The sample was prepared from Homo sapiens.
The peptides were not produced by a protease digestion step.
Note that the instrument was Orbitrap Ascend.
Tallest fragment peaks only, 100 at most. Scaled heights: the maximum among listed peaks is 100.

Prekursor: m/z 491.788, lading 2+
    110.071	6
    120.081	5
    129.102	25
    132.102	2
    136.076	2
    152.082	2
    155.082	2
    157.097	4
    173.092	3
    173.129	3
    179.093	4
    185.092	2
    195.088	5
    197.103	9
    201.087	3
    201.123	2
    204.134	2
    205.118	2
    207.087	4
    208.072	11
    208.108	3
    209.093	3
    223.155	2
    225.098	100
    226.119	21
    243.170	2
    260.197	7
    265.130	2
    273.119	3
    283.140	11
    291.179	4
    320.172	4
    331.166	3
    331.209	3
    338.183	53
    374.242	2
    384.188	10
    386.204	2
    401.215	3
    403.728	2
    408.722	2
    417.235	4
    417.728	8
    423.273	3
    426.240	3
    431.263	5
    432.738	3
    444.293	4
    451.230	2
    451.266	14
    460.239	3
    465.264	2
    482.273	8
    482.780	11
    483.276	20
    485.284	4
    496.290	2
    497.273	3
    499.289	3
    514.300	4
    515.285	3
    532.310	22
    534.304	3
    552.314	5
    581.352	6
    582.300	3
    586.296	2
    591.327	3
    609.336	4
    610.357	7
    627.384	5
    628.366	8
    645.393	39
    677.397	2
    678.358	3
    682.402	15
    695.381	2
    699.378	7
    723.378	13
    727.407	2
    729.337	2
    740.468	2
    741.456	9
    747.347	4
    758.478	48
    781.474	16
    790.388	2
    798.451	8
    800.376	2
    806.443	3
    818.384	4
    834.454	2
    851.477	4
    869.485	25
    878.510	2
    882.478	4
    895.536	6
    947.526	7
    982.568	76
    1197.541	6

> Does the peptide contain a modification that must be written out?
None to report.

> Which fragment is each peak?
132.10 -> y_1+, 260.20 -> y_2+, 374.24 -> y_3+, 431.26 -> y_4+, 532.31 -> y_5+, 645.39 -> y_6+, 758.48 -> y_7+, 895.54 -> y_8+, 225.10 -> b_2+, 338.18 -> b_3+, 451.27 -> b_4+, 552.31 -> b_5+, 609.34 -> b_6+, 723.38 -> b_7+, 851.48 -> b_8+, 426.24 -> b_8++, 243.17 -> y_2-NH3+, 514.30 -> y_5-H2O+, 515.29 -> y_5-NH3+, 627.38 -> y_6-H2O+, 628.37 -> y_6-NH3+, 740.47 -> y_7-H2O+, 741.46 -> y_7-NH3+, 878.51 -> y_8-NH3+, 207.09 -> b_2-H2O+, 320.17 -> b_3-H2O+, 534.30 -> b_5-H2O+, 591.33 -> b_6-H2O+, 834.45 -> b_8-NH3+, 417.24 -> b_8-H2O++, 417.73 -> b_8-NH3++, 197.10 -> a_2+, 423.27 -> a_4+, 695.38 -> a_7+, 482.78 -> precursor-H2O++, 483.28 -> precursor-NH3++, 982.57 -> precursor+, 273.12 -> int(TGN), 386.20 -> int(ITGN), 401.22 -> int(TGNK), 110.07 -> Imm-H

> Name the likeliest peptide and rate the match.
SHIITGNKI
Probability: 99%
Other possibilities: none close